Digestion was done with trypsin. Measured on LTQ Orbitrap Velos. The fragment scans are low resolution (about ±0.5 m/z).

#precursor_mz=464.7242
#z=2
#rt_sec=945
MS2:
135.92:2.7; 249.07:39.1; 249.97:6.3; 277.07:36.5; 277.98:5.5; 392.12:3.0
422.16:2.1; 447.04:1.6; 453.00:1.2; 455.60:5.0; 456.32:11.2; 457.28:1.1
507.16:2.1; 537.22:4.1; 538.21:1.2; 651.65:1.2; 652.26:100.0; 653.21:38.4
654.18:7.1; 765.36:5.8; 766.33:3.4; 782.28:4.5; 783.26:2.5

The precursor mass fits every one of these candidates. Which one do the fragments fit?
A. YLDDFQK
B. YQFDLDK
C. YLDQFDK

YLDDFQK, labeled A. Counting the matched b and y ions gives 9 for A, 2 for B and 6 for C.

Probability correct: 0.99
Fragment annotation:
  422.16 y3 +FQK
  537.22 y4 +D
  652.26 y5 +D
  277.07 b2 +YL
  392.12 b3 +D
  507.16 b4 +D
  654.18 b5 +F
  782.28 b6 +Q
  249.07 a2
  455.60 prec-H2O(2+)
  538.21 y4 iso1
  653.21 y5 iso1
  783.26 b6 iso1